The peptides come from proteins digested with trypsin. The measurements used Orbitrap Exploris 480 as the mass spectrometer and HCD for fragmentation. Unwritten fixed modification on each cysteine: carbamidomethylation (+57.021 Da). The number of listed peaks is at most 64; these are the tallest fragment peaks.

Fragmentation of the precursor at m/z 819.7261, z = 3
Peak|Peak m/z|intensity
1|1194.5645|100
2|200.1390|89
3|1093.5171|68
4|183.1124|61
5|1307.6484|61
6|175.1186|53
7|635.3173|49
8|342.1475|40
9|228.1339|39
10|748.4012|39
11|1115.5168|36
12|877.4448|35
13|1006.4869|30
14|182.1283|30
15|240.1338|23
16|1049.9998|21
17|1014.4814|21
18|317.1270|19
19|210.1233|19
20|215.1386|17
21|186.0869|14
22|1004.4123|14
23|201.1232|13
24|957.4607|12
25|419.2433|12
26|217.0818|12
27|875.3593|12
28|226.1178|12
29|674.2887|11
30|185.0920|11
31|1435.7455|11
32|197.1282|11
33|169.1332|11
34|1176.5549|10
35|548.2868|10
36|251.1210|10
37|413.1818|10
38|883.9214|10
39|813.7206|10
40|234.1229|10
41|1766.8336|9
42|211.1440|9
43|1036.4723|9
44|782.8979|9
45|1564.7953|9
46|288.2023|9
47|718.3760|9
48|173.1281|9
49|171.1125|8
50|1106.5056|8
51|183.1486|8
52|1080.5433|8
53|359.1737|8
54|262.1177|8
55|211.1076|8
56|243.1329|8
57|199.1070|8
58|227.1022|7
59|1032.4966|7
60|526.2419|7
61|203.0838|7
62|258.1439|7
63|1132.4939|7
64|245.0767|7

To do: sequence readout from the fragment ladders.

Converting the precursor at m/z 819.7261 (3+) to neutral mass gives 2456.156 Da.

y series (read from the C-terminus; start 19.018, water plus a proton):
y1 175.1186: +156.1008 = R
y2 288.2023: +113.0837 = L/I
y3 419.2433: +131.0410 = M
y4 548.2868: +129.0435 = E
y5 635.3173: +87.0305 = S
y6 748.4012: +113.0839 = L/I
y7 877.4448: +129.0436 = E
y8 1006.4869: +129.0421 = E
y9 1093.5171: +87.0302 = S
y10 1194.5645: +101.0474 = T
y11 1307.6484: +113.0839 = L/I
y12 1435.7455: +128.0971 = K
y13 1564.7953: +129.0498 = E
What remains between the final y ion and the whole peptide (MH+)? 892.37 = residues left unassigned

Here is the b series, read from the N-terminus and starting from a proton (1.007):
b2 228.1339: +227.1266 = a gap that may be A + R, or L/I + N, or Q + V (this step gives no order)
b3 359.1737: +131.0398 = M

Between the cleavages of b 359.1737 and y 1564.7953, by the precursor mass: 534.20 = residues left unassigned

These singly charged ions give only part of the sequence: [227.1266]M[534.20]EKLTSEELSEMLR. Any L could be I.

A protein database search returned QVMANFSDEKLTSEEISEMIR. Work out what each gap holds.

- QV: calculated 227.127, observed 227.1266
- ANFSD: calculated 534.207, observed 534.20
Calculated mass 2456.156 Da; observed 2456.156 Da.

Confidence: confident, 99%
Ion assignments: int IS-CO (173.1281), y1 (175.1186), int IS-H2O (183.1124), int AN (186.0869), int LT-H2O (197.1282), a2 (200.1390), int IS (201.1232), int MA (203.0838), y3^2 (210.1233), b2-NH3 (211.1076), int LT (215.1386), int SE (217.0818), b2 (228.1339), int NF-CO (234.1229), int EK-H2O (240.1338), int EI (243.1329), int DE (245.0767), int EK (258.1439), int NF (262.1177), y2 (288.2023), int MAN (317.1270), b3-NH3 (342.1475), b3 (359.1737), b4-NH3 (413.1818), y3 (419.2433), b5-H2O (526.2419), y4 (548.2868), y5 (635.3173), b6-NH3 (674.2887), y12^2 (718.3760), y6 (748.4012), y13^2 (782.8979), parent-H2O^3 (813.7206), y7 (877.4448), y15^2 (883.9214), y16^2 (957.4607), b9-H2O (1004.4123), y8 (1006.4869), y17^2 (1014.4814), y18^2 (1049.9998), y9 (1093.5171), y19-H2O^2 (1106.5056), y19^2 (1115.5168), y10-H2O (1176.5549), y10 (1194.5645), y11 (1307.6484), y12 (1435.7455), y13 (1564.7953), y15 (1766.8336)